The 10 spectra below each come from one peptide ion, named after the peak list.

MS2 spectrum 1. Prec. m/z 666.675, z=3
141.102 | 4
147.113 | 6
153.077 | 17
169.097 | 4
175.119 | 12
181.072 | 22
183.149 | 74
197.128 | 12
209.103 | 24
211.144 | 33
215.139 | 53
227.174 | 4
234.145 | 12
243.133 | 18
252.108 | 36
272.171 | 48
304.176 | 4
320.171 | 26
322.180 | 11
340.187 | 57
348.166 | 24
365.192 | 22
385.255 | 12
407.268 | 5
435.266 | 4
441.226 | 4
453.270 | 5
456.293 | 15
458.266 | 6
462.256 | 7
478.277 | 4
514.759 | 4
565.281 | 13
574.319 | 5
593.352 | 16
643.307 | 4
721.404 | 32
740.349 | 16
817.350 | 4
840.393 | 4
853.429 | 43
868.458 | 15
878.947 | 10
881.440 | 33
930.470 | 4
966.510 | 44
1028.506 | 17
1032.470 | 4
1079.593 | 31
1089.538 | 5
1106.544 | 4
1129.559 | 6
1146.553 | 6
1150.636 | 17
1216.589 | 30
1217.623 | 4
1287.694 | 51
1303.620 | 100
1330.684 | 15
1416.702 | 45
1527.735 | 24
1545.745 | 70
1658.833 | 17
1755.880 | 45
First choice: ELPIEISSTFC(+57.02)GAHAIPR
Confidence in the match: 0.99
Next best: -
Fragment ions: 175.119 y1; 183.149 internal LP-CO; 209.103 internal AH; 211.144 internal LP; 215.139 a2; 243.133 b2; 272.171 y2; 322.180 b3-H2O; 340.187 b3; 385.255 y3; 441.226 y8(2+); 453.270 b4; 456.293 y4; 514.759 y9(2+); 565.281 y10(2+); 593.352 y5; 643.307 y12-H2O(2+); 721.404 y7; 881.440 y8; 1028.506 y9; 1129.559 y10; 1216.589 y11; 1303.620 y12; 1416.702 y13; 1527.735 y14-H2O; 1545.745 y14; 1658.833 y15; 1755.880 y16

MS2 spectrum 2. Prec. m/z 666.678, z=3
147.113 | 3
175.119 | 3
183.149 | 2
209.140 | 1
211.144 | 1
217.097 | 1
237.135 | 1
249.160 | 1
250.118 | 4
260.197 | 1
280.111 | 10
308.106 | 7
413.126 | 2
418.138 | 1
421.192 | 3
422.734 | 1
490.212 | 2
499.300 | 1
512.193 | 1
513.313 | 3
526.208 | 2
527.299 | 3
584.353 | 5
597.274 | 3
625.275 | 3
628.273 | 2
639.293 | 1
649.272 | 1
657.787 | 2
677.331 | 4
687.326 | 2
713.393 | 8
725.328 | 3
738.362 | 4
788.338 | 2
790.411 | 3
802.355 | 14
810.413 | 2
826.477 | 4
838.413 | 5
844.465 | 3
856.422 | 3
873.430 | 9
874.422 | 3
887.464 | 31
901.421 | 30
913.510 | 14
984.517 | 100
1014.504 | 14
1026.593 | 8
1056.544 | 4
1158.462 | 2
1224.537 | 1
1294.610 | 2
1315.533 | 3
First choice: YLLHC(+57.02)DVIPPLC(+57.02)EQLK
Confidence in the match: 0.99
Next best: -
Fragment ions: 147.113 y1; 183.149 internal IP-CO; 211.144 internal IP; 249.160 a2; 260.197 y2; 413.126 internal HC(+57.02)D; 418.138 internal C(+57.02)EQ; 499.300 a4; 512.193 internal HC(+57.02)DV; 526.208 internal LHC(+57.02)D; 527.299 b4; 597.274 internal PPLC(+57.02)E; 628.273 internal PLC(+57.02)EQ; 677.331 y5; 687.326 b5; 725.328 internal PPLC(+57.02)EQ; 790.411 y6; 802.355 b6; 873.430 a7; 887.464 y7; 901.421 b7; 984.517 y8; 1014.504 b8

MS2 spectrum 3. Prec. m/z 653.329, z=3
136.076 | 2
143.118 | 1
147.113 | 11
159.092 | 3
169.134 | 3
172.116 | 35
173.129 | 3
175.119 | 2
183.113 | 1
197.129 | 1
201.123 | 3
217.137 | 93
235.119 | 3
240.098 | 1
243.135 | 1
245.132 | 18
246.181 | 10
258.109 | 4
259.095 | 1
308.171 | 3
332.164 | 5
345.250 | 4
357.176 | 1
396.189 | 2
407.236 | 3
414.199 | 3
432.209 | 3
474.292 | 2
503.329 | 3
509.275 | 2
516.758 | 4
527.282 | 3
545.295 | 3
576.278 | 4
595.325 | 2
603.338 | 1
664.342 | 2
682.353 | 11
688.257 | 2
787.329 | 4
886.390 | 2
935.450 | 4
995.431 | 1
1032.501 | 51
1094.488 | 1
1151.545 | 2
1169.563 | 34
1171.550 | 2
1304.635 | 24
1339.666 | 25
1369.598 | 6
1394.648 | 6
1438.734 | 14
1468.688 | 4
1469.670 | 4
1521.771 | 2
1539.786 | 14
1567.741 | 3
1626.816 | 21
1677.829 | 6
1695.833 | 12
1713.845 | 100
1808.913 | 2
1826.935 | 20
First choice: MLSSTVGIHPTC(+57.02)AEEVVK
Confidence in the match: 0.99
Next best: -
Fragment ions: 147.113 y1; 173.129 y3(2+); 183.113 internal LS-H2O; 201.123 internal LS; 217.137 a2; 235.119 internal HP; 245.132 b2; 246.181 y2; 308.171 internal GIH; 332.164 b3; 345.250 y3; 474.292 y4; 516.758 y9(2+); 576.278 y10-H2O(2+); 603.338 y5; 688.257 internal PTC(+57.02)AEE; 935.450 y8; 1032.501 y9; 1151.545 y10-H2O; 1169.563 y10; 1339.666 y12; 1438.734 y13; 1521.771 y14-H2O; 1539.786 y14; 1626.816 y15; 1695.833 y16-H2O; 1713.845 y16; 1808.913 y17-H2O; 1826.935 y17

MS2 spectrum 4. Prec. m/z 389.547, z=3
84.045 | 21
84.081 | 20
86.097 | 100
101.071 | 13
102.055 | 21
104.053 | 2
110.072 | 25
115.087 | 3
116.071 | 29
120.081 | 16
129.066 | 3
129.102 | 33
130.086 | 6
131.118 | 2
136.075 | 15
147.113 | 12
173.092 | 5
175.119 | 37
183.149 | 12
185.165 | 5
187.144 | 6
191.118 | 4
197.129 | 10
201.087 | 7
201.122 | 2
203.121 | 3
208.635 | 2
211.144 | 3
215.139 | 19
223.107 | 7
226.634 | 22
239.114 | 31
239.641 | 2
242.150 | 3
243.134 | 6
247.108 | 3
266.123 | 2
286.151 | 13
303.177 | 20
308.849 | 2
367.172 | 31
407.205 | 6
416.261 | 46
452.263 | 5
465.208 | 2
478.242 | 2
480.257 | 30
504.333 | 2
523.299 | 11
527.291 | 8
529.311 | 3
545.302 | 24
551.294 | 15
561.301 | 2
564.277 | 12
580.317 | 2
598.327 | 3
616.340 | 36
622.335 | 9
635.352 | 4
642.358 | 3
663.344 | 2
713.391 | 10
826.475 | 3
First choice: THQLAAELQR
Confidence in the match: 0.99
Next best: -
Fragment ions: 84.045 immonium E-H2O; 86.097 immonium L/I; 101.071 immonium Q; 102.055 immonium E; 110.072 immonium H; 173.092 internal AE-CO; 175.119 y1; 201.087 internal AE; 208.635 y3(2+); 215.139 internal EL-CO; 239.114 b2; 242.150 internal QL; 243.134 internal EL; 266.123 internal HQ; 286.151 y2-NH3; 303.177 y2; 367.172 b3; 416.261 y3; 452.263 a4; 480.257 b4; 523.299 a5; 527.291 y4-H2O; 545.302 y4; 551.294 b5; 598.327 y5-H2O; 616.340 y5; 622.335 b6

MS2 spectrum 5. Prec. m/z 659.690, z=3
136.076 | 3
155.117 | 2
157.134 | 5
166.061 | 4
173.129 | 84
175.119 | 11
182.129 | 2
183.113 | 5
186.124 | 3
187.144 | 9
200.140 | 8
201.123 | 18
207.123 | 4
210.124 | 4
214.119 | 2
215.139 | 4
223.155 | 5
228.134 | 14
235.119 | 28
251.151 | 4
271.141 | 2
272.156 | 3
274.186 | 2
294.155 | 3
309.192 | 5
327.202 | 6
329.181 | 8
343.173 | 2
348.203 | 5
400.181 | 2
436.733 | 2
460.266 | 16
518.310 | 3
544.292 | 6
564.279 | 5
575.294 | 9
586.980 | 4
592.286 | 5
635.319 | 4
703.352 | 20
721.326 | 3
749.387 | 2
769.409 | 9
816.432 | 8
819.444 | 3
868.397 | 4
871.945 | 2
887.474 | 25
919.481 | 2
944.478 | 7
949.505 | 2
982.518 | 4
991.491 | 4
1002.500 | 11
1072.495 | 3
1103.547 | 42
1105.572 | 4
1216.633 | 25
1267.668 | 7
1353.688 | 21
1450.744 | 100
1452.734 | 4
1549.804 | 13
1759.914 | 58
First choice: TVQVVPHITDAIQDWVR
Confidence in the match: 0.99
Next best: -
Fragment ions: 173.129 a2; 175.119 y1; 183.113 b2-H2O; 187.144 internal IT-CO; 200.140 internal VQ-CO; 201.123 b2; 207.123 internal PH-CO; 215.139 internal IT; 223.155 internal HI-CO; 228.134 internal VQ; 235.119 internal PH; 251.151 internal HI; 274.186 y2; 327.202 internal VQV; 329.181 b3; 343.173 y5-H2O(2+); 348.203 internal PHI; 460.266 y3; 564.279 internal PHITD; 575.294 y4; 635.319 internal PHITDA; 703.352 y5; 816.432 y6; 887.474 y7; 1002.500 y8; 1103.547 y9; 1216.633 y10; 1353.688 y11; 1450.744 y12; 1549.804 y13; 1759.914 y15-NH3

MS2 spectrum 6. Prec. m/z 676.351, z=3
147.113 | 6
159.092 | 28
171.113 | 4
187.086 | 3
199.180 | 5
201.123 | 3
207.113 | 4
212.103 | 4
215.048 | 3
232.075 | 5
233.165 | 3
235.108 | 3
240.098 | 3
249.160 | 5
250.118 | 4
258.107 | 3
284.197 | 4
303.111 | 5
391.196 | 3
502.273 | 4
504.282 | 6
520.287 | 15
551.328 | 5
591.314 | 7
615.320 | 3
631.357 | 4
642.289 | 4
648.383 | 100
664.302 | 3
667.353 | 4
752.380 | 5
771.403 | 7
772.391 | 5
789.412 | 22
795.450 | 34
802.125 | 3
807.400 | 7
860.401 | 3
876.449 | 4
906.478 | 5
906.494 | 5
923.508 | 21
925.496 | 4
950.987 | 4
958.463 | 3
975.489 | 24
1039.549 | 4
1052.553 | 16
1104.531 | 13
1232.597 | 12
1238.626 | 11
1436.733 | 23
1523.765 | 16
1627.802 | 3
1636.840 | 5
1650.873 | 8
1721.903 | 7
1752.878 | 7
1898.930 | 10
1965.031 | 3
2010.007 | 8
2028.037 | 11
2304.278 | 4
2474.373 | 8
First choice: KFDISPTWEQFPTFRK
Confidence in the match: 0.99
Next best: -
Fragment ions: 147.113 y1; 159.092 immonium W; 201.123 internal IS; 240.098 internal EQ-H2O; 258.107 internal EQ; 391.196 b3; 502.273 internal PTFR; 504.282 b4; 551.328 y4; 591.314 b5; 631.357 y5-NH3; 642.289 internal PTWEQ; 648.383 y5; 771.403 b7-H2O; 772.391 b7-NH3; 789.412 b7; 795.450 y6; 876.449 y14(2+); 906.478 y7-NH3; 923.508 y7; 958.463 b8-NH3; 975.489 b8; 1052.553 y8; 1104.531 b9; 1232.597 b10; 1238.626 y9; 1436.733 y11; 1523.765 y12; 1636.840 y13; 1898.930 y15

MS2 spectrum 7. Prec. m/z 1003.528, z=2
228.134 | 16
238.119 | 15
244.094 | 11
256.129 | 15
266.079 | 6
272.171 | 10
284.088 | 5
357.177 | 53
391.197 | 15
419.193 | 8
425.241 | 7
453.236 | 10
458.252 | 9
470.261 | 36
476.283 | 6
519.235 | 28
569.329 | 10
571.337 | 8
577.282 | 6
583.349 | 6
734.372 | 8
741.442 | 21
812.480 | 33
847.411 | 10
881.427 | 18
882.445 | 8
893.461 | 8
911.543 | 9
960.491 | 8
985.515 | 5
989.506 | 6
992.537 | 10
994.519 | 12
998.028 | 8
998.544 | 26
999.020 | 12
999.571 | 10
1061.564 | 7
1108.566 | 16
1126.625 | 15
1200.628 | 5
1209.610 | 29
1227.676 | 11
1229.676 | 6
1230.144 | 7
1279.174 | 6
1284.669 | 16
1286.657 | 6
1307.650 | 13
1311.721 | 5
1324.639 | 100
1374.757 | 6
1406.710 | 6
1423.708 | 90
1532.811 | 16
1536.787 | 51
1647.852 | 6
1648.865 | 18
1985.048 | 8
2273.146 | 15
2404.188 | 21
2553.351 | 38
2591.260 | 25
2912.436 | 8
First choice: INELLVDTNIFEELTSR
Confidence in the match: 0.99
Next best: -
Fragment ions: 228.134 b2; 244.094 internal NE; 357.177 b3; 453.236 b4-NH3; 470.261 b4; 476.283 y4; 583.349 b5; 734.372 y6; 994.519 y8; 1108.566 y9; 1209.610 y10; 1324.639 y11; 1423.708 y12; 1536.787 y13

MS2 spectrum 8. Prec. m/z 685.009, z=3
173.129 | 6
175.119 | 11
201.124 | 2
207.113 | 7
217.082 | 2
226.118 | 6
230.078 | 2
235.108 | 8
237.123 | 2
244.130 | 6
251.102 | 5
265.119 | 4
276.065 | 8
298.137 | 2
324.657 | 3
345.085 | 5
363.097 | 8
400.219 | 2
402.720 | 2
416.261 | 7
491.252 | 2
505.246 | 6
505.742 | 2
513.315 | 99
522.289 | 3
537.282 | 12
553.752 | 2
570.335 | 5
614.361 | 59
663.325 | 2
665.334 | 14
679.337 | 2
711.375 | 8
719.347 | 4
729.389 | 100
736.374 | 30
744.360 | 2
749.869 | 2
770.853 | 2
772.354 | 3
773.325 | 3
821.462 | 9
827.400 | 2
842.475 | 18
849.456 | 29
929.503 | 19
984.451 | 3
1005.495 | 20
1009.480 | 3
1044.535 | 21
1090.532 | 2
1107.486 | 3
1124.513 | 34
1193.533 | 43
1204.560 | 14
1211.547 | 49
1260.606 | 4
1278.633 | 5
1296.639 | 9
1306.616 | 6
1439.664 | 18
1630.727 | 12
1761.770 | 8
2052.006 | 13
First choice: KDGVHQALC(+57.02)DSIDTPGALR
Confidence in the match: 0.99
Next best: -
Fragment ions: 173.129 internal SI-CO; 175.119 y1; 201.124 internal SI; 217.082 internal DT; 226.118 b2-H2O; 244.130 b2; 276.065 internal C(+57.02)D; 324.657 b6-NH3(2+); 345.085 internal C(+57.02)DS-H2O; 363.097 internal C(+57.02)DS; 400.219 b4; 416.261 y4; 505.246 b9(2+); 513.315 y5; 537.282 b5; 553.752 b10-H2O(2+); 614.361 y6; 665.334 b6; 679.337 parent-NH3(3+); 711.375 y7-H2O; 719.347 b7-NH3; 729.389 y7; 736.374 b7; 749.869 y14-H2O(2+); 770.853 b14(2+); 821.462 a8; 827.400 y15(2+); 842.475 y8; 849.456 b8; 929.503 y9; 1009.480 b9; 1044.535 y10; 1107.486 b10-NH3; 1124.513 b10; 1193.533 b11-H2O; 1204.560 y11; 1211.547 b11; 1306.616 b12-H2O; 1439.664 b13

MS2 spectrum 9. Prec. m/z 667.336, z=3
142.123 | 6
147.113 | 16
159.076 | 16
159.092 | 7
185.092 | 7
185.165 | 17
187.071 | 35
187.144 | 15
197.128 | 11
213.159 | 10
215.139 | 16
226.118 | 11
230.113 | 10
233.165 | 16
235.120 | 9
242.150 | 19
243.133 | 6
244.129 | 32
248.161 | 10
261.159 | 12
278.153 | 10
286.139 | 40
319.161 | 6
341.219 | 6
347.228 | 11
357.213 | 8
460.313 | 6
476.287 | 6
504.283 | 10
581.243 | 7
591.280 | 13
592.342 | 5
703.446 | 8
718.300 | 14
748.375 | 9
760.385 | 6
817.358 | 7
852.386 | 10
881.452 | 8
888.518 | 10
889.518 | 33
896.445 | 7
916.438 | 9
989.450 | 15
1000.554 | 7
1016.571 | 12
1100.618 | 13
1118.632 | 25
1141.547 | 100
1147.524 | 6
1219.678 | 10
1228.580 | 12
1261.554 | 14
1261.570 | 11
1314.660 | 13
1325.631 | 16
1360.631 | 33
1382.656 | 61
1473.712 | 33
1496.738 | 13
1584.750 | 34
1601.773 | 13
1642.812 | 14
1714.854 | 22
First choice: DAVLQIVNSAHFNPSEMK
Confidence in the match: 0.99
Next best: -
Fragment ions: 147.113 y1; 159.076 a2; 187.071 b2; 278.153 y2; 286.139 b3; 341.219 internal VLQ; 591.280 y5; 852.386 y7; 989.450 y8; 1147.524 y10; 1261.570 y11; 1360.631 y12; 1473.712 y13; 1584.750 y14-NH3; 1601.773 y14; 1714.854 y15

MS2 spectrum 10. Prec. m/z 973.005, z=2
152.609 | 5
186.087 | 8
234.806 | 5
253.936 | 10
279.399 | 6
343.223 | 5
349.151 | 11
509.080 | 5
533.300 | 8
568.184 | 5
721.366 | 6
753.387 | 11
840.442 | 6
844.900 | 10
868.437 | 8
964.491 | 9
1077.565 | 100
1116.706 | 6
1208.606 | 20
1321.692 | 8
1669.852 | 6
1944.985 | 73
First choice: FKGQYLMPNIGYGSNKK
Confidence in the match: 0.90
Next best: -
Fragment ions: 186.087 internal GQ; 349.151 internal GQY; 533.300 y5; 753.387 y7; 840.442 a7; 868.437 b7; 964.491 parent-NH3(2+); 1077.565 y10; 1208.606 y11; 1321.692 y12; 1944.985 parent

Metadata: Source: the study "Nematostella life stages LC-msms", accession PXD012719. The sample was taken from Nematostella vectensis. The protein sample was treated with trypsin for digestion. The mass spectrometer was Q Exactive. These are deconvoluted peaks, so an ion of higher charge, the precursor included, can appear at its 1+ m/z.